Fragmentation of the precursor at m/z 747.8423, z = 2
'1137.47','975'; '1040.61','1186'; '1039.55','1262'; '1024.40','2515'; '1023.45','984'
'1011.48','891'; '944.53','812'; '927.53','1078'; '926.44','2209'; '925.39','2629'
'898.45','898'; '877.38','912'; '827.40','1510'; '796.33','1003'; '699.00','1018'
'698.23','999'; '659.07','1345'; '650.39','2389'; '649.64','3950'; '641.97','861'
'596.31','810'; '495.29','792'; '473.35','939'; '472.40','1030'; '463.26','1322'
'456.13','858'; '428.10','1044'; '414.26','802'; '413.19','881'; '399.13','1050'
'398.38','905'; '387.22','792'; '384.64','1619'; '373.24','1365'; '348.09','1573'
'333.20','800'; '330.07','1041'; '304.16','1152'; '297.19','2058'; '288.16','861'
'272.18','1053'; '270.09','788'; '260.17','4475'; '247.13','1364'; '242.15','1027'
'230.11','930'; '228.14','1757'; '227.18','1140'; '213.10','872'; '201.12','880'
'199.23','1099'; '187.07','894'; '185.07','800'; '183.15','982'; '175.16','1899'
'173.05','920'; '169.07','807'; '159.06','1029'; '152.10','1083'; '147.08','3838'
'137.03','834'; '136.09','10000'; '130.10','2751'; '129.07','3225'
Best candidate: RAS[+79.9663]GQS[+79.9663]FEVILK (prob. 0.99)
Modified residues: phosphorylation on S3 and phosphorylation on S6 | Calculated monoisotopic mass: 1493.6681 Da | Bond coverage: 5 of 11 | Organism: Mus musculus | Neutral mass: 1493.670 Da | Order not fixed by the main ion series: R1-A2, S3-E8
Fragment ions:
  147.08 y1 +K
  260.17 y2 +L
  373.24 y3 +I
  472.40 y4 +V
  228.14 b2 +RA
  1023.45 b8
  242.15 y2-H2O
  898.45 y7-NH3
  297.19 b3-H3PO4
  796.33 b7-H3PO4
  925.39 b8-H3PO4
  1024.40 b9-H3PO4
  1137.47 b10-H3PO4
  129.07 a1
  699.00 p-H3PO4++

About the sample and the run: Derived from Mus musculus. Mass spectrometer: Orbitrap Fusion Lumos. The fragment scans are low resolution (about ±0.5 m/z).